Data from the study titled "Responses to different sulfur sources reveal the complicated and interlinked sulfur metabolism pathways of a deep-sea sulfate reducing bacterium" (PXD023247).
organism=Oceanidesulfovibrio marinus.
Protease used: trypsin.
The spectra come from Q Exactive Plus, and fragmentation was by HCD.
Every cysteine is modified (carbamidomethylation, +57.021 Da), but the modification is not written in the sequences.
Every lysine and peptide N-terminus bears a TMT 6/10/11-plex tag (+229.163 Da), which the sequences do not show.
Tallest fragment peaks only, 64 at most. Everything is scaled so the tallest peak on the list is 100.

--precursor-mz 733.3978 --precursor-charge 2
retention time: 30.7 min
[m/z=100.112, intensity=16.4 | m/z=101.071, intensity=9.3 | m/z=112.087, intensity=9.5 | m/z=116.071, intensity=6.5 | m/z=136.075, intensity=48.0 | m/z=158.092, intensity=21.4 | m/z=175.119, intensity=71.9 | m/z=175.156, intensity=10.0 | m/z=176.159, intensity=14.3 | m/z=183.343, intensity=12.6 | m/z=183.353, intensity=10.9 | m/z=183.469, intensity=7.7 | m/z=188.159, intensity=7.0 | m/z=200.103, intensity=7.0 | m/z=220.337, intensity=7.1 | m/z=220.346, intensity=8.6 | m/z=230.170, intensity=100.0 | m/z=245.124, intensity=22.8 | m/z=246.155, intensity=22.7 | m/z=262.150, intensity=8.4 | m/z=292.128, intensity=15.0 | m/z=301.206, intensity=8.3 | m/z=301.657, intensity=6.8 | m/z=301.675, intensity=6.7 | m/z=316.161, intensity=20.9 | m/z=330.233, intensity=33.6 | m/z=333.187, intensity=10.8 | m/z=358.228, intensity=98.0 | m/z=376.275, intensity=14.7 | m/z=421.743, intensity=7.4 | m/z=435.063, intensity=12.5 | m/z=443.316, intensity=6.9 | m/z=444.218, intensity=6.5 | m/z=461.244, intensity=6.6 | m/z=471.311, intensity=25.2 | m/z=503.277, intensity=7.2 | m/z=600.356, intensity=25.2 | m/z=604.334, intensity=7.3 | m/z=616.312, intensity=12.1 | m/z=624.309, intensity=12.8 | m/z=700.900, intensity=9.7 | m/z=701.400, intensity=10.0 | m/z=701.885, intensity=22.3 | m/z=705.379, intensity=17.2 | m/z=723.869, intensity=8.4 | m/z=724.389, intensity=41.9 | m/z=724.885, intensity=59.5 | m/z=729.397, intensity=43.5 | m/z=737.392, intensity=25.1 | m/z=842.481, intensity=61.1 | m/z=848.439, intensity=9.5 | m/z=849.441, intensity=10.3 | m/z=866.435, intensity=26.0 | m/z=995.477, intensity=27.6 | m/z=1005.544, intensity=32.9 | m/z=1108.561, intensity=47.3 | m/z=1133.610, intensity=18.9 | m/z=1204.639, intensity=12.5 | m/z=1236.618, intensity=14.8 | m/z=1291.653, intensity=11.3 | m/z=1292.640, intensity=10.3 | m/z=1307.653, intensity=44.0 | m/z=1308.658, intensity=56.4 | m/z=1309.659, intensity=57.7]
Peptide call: QLEELYQASR [0.99]
Elemental formula: C61[13C]4H105N16[15N]O21 | Calculated mass: 1464.7775 Da | Order not fixed by the main ion series: none
What each peak is:
[m/z=100.112, intensity=16.4, ann=n/a | m/z=101.071, intensity=9.3, ann=imm Q | m/z=112.087, intensity=9.5, ann=imm R-NH3 | m/z=116.071, intensity=6.5, ann=n/a | m/z=136.075, intensity=48.0, ann=imm Y | m/z=158.092, intensity=21.4, ann=y1-NH3 | m/z=175.119, intensity=71.9, ann=y1 | m/z=175.156, intensity=10.0, ann=n/a | m/z=176.159, intensity=14.3, ann=n/a | m/z=183.343, intensity=12.6, ann=n/a | m/z=183.353, intensity=10.9, ann=n/a | m/z=183.469, intensity=7.7, ann=n/a | m/z=188.159, intensity=7.0, ann=n/a | m/z=200.103, intensity=7.0, ann=int QA | m/z=220.337, intensity=7.1, ann=n/a | m/z=220.346, intensity=8.6, ann=n/a | m/z=230.170, intensity=100.0, ann=whole tag | m/z=245.124, intensity=22.8, ann=y2-NH3 | m/z=246.155, intensity=22.7, ann=n/a | m/z=262.150, intensity=8.4, ann=y2 | m/z=292.128, intensity=15.0, ann=int YQ | m/z=301.206, intensity=8.3, ann=n/a | m/z=301.657, intensity=6.8, ann=n/a | m/z=301.675, intensity=6.7, ann=n/a | m/z=316.161, intensity=20.9, ann=y3-NH3 | m/z=330.233, intensity=33.6, ann=a1 | m/z=333.187, intensity=10.8, ann=y3 | m/z=358.228, intensity=98.0, ann=b1 | m/z=376.275, intensity=14.7, ann=n/a | m/z=421.743, intensity=7.4, ann=n/a | m/z=435.063, intensity=12.5, ann=n/a | m/z=443.316, intensity=6.9, ann=a2 | m/z=444.218, intensity=6.5, ann=y4-NH3 | m/z=461.244, intensity=6.6, ann=y4 | m/z=471.311, intensity=25.2, ann=b2 | m/z=503.277, intensity=7.2, ann=n/a | m/z=600.356, intensity=25.2, ann=b3 | m/z=604.334, intensity=7.3, ann=n/a | m/z=616.312, intensity=12.1, ann=n/a | m/z=624.309, intensity=12.8, ann=y5 | m/z=700.900, intensity=9.7, ann=n/a | m/z=701.400, intensity=10.0, ann=a4 | m/z=701.885, intensity=22.3, ann=n/a | m/z=705.379, intensity=17.2, ann=n/a | m/z=723.869, intensity=8.4, ann=n/a | m/z=724.389, intensity=41.9, ann=precursor-H2O²⁺ | m/z=724.885, intensity=59.5, ann=precursor-NH3²⁺ | m/z=729.397, intensity=43.5, ann=b4 | m/z=737.392, intensity=25.1, ann=y6 | m/z=842.481, intensity=61.1, ann=b5 | m/z=848.439, intensity=9.5, ann=n/a | m/z=849.441, intensity=10.3, ann=n/a | m/z=866.435, intensity=26.0, ann=y7 | m/z=995.477, intensity=27.6, ann=y8 | m/z=1005.544, intensity=32.9, ann=b6 | m/z=1108.561, intensity=47.3, ann=y9 | m/z=1133.610, intensity=18.9, ann=b7 | m/z=1204.639, intensity=12.5, ann=b8 | m/z=1236.618, intensity=14.8, ann=n/a | m/z=1291.653, intensity=11.3, ann=n/a | m/z=1292.640, intensity=10.3, ann=n/a | m/z=1307.653, intensity=44.0, ann=n/a | m/z=1308.658, intensity=56.4, ann=n/a | m/z=1309.659, intensity=57.7, ann=n/a]